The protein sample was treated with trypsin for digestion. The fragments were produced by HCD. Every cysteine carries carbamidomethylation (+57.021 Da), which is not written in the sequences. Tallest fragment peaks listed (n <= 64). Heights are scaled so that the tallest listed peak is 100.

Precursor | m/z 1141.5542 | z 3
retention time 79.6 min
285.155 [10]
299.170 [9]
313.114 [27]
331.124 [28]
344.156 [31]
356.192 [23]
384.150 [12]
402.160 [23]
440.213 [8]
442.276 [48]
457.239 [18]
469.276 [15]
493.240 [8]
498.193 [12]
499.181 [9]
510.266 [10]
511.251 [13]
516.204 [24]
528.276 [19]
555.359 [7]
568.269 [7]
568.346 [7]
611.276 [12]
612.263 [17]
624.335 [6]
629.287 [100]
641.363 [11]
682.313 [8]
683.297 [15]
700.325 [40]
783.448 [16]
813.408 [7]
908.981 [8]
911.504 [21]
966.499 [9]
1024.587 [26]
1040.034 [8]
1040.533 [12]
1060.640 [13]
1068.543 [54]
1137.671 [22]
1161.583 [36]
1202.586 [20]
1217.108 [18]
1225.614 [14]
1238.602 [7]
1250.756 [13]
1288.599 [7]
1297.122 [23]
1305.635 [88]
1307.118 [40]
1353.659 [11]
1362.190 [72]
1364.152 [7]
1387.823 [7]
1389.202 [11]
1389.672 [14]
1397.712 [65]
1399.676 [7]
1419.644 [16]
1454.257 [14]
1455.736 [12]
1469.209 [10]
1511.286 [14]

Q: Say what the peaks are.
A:
- 442.28: y4
- 555.36: y5
- 783.45: y7
- 911.50: y8
- 1024.59: y9
- 1137.67: y10
- 1250.76: y11
- 1387.82: y12
- 908.98: y16(2+)
- 966.50: y17(2+)
- 1040.03: y18(2+)
- 1068.54: y19(2+)
- 1161.58: y20(2+)
- 1225.61: y21(2+)
- 1305.64: y22(2+)
- 331.12: b3
- 402.16: b4
- 516.20: b5
- 629.29: b6
- 700.33: b7
- 813.41: b8
- 1217.11: y21-NH3(2+)
- 1297.12: y22-NH3(2+)
- 1353.66: y23-NH3(2+)
- 313.11: b3-H2O
- 384.15: b4-H2O
- 498.19: b5-H2O
- 499.18: b5-NH3
- 611.28: b6-H2O
- 612.26: b6-NH3
- 682.31: b7-H2O
- 683.30: b7-NH3
- 299.17: internal-ANL
- 344.16: internal-TGAN
- 356.19: internal-LQN
- 469.28: internal-LLQN
- 1040.53: y18(2+) 13C

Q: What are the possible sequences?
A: (carb)-ETGANLAICQWGFDDEANHLLLQNNLPAVR
Assignment confidence: 0.99

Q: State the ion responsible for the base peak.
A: That's b6 at m/z 629.287, in other words the first 6 residues (ETGANL), charge 1+.

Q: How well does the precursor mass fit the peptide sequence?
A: Taking 1141.5564 as the calculated m/z, the error equals -1.9 ppm.